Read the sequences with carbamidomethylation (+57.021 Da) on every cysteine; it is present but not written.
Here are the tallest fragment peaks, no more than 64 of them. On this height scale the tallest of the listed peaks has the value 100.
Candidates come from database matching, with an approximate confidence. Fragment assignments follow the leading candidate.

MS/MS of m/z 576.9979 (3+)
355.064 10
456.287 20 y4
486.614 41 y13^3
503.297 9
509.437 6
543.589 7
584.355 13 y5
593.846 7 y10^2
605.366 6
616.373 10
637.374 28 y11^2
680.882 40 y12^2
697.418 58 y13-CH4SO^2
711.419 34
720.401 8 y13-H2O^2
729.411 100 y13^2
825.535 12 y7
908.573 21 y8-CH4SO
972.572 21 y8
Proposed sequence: SALPSSTIM[+15.9949]IKQPIAR
Reliability: 0.99
Alternative assignments: none in contention
Modifications: oxidation on M9 | Chemical formula: C75H133N21O23S | Calculated monoisotopic mass: 1727.9604 Da | Mass error: +6.6 ppm | Intensity explained: 82% | Backbone bonds with an ion: 8 of 15 | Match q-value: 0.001 | Protein: ATP-dependent Clp protease proteolytic subunit-related protein 4, chloroplastic (CLPR4, Q8LB10) | Protein positions: 207-222 | Neutral mass: 1727.972 Da

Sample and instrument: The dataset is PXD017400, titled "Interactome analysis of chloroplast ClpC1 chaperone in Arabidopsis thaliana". Taxon: Arabidopsis thaliana. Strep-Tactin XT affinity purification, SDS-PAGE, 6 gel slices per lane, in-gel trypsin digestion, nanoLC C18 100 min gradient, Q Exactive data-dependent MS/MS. Proteins were digested with trypsin. Measurements were performed with Q Exactive as the instrument.